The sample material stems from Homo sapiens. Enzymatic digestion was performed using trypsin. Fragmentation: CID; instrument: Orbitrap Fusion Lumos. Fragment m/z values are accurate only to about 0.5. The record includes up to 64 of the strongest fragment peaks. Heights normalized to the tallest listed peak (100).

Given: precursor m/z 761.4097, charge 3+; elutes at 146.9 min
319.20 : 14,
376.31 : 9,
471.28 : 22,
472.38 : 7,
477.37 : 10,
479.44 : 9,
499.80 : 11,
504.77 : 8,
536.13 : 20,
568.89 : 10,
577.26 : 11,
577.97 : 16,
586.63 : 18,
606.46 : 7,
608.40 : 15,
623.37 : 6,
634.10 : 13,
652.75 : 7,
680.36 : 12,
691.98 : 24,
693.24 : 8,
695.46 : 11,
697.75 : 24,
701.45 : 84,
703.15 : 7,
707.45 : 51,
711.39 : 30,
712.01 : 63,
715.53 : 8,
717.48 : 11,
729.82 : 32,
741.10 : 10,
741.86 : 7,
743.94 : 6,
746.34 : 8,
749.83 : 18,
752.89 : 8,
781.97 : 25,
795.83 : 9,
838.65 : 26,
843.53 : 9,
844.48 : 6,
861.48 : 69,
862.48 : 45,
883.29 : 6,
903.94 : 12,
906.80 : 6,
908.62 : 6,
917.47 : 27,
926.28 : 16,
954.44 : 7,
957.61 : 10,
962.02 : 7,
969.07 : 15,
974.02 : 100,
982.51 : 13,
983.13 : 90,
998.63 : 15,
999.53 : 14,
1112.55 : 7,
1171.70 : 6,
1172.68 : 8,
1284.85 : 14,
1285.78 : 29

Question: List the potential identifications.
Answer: (tmt)-IQPFQNLTLHPASSSLHY, probability 99%

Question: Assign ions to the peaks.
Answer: 319.20 = y2, 471.28 = b2, 472.38 = b2 M+1, 499.80 = y9^2, 606.46 = y5, 634.10 = b9-H2O^2, 693.24 = y6, 701.45 = b17^3, 711.39 = b10^2 or y13-H2O^2, 715.53 = b4, 746.34 = y7-H2O, 795.83 = b12^2, 843.53 = b5, 861.48 = y8, 862.48 = y8 M+1, 906.80 = y16^2, 926.28 = b15^2, 957.61 = b6, 974.02 = b16-H2O^2 or b16-NH3^2, 982.51 = b16^2, 998.63 = y9, 1171.70 = b8, 1284.85 = b9

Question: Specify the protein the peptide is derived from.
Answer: Branched-chain-amino-acid aminotransferase, mitochondrial (BCAT2, O15382), residues 80 to 97.